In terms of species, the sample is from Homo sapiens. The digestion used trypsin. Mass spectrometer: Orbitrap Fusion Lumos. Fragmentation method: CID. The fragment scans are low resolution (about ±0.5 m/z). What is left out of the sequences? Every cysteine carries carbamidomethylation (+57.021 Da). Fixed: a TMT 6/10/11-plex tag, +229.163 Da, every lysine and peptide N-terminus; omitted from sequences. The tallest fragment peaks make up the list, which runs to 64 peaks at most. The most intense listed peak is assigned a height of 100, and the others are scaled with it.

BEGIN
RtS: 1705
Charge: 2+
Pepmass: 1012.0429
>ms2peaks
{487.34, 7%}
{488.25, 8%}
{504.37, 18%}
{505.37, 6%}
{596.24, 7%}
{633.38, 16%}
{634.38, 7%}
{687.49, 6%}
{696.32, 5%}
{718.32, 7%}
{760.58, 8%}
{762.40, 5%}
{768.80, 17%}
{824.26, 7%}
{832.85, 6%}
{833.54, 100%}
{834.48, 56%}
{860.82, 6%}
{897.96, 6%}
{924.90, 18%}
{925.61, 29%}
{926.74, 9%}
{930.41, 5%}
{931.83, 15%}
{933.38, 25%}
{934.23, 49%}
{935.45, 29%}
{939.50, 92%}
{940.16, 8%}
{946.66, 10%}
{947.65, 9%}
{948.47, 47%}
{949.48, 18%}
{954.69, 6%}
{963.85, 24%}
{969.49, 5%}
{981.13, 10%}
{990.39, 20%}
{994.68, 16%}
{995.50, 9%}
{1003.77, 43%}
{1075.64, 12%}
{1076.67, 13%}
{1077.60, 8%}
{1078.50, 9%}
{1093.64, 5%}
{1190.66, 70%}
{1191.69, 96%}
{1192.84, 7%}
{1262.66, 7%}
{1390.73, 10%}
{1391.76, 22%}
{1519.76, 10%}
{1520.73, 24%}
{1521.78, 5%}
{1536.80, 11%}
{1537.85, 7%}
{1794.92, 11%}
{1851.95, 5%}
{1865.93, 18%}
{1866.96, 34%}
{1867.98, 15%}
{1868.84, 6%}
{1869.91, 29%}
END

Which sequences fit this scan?
EETKEDAEEKQ [0.99]

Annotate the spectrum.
{"y2-NH3": 487.34, "b2": 488.25, "y2": 504.37, "y2 isotope": 505.37, "y3": 633.38, "y3 isotope": 634.38, "b9++": 760.58, "y4": 762.40, "y10++": 832.85, "y5": 833.54, "y5 isotope": 834.48, "y6-H2O": 930.41, "b10++": 939.50, "b4": 946.66, "y6": 948.47, "y6 isotope": 949.48, "b5": 1075.64, "b6": 1190.66, "b8": 1390.73, "b9": 1519.76}

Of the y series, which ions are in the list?
y2, y3, y4, y5, y6 and y10.

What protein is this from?
Ran-specific GTPase-activating protein (RANBP1, P43487), residues 191 to 201.